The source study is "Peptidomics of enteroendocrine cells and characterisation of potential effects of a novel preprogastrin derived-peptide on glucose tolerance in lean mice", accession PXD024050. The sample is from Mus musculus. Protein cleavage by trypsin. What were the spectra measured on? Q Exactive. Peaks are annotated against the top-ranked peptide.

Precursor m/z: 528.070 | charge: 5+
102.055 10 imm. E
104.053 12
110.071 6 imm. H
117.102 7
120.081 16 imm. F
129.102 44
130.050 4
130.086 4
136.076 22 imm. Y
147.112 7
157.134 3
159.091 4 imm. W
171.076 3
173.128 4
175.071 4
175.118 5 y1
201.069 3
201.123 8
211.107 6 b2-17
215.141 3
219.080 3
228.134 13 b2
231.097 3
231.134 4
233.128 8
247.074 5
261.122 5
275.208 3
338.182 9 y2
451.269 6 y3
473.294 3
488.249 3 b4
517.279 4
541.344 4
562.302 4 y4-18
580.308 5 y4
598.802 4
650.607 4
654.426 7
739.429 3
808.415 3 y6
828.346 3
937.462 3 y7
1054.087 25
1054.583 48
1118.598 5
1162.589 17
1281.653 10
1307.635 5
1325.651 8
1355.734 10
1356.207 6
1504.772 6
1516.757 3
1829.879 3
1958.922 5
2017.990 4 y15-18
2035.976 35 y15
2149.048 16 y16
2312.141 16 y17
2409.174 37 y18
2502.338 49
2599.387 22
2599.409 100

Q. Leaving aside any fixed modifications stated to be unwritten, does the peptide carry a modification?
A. Nope.

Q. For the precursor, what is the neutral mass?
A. 2635.314 Da; that is (m/z − 1.00728) times 5.

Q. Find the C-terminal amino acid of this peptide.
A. R = arginine.

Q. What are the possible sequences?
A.
1. VQPYLDEFQKKWHEEVEIYR (secure, 99%)

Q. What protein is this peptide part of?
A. Apolipoprotein A-I (APOA1, P15497, Bos taurus), residues 120 to 139.

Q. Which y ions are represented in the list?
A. y1, y2, y3, y4, y6, y7, y15, y16, y17 and y18.